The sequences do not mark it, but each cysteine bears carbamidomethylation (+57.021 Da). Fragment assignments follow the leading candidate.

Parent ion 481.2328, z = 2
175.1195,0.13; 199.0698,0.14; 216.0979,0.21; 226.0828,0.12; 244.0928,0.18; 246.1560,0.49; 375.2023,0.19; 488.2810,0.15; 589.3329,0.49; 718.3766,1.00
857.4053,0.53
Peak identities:
175.1195: y1
246.1560: y2
375.2023: y3
488.2810: y4
589.3329: y5
718.3766: y6
244.0928: b2
226.0828: b2-H2O
216.0979: a2
ID: NEETLEAR
Estimated confidence: 99%
Also possible: none
Modified residues: none | Elemental formula: C38H64N12O17 | Calculated mass: 960.4512 Da | Precursor error: -0.2 ppm | Backbone bonds with an ion: 6 of 7 | From protein: Uracil phosphoribosyltransferase (upp, Q9HVE6) | Location: 104-111 | Organism: Pseudomonas aeruginosa | Neutral mass: 960.451 Da | Order not shown by the fragments: N1-E2

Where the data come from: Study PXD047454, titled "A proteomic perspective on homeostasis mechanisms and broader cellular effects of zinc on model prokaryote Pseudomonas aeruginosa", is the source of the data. The biological material was derived from Pseudomonas aeruginosa PAO1. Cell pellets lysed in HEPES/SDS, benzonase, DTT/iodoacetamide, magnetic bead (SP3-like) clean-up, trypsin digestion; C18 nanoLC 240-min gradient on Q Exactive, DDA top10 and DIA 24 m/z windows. Proteolytic enzyme: trypsin. Instrument: Q Exactive.